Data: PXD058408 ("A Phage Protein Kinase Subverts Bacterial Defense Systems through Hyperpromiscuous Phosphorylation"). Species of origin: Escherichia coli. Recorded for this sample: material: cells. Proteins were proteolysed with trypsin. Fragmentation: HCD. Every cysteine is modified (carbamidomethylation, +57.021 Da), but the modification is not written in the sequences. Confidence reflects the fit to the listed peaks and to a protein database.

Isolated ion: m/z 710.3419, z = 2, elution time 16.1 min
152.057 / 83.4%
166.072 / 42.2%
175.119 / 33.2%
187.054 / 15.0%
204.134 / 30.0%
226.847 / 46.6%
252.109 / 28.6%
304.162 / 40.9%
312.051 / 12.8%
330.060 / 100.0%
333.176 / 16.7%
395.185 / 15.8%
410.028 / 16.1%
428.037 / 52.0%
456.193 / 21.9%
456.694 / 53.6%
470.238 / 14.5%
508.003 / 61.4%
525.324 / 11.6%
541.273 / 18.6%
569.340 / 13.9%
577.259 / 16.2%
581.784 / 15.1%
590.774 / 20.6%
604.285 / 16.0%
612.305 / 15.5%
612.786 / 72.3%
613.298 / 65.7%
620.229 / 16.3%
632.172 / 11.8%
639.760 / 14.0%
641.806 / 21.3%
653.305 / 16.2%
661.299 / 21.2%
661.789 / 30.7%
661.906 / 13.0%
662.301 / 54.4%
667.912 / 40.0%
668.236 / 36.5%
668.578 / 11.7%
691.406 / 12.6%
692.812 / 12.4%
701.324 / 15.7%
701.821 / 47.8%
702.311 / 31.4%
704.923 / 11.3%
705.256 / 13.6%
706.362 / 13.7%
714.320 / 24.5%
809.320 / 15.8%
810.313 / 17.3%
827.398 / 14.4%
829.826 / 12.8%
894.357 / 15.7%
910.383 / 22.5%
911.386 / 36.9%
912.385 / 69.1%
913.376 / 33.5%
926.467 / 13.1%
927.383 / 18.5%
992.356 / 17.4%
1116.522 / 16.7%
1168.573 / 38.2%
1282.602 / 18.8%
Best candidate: HNGGQVIHSADER
Probability correct: 0.99
Other possibilities: none in contention
Mods: none; Molecular formula: C57H90N22O21; Error: +2.9 ppm; Share of listed intensity explained: 19%; Bond coverage: 8 of 12; Organism: Escherichia coli; Neutral mass: 1418.669 Da
Explained peaks: 175.119 (y1), 304.162 (y2), 577.259 (y5), 714.320 (y6), 827.398 (y7), 926.467 (y8), 1168.573 (y11), 1282.602 (y12), 641.806 (y12 2+), 252.109 (b2), 706.362 (b7), 1116.522 (b11), 701.324 (precursor-H2O 2+), 701.821 (precursor-NH3 2+)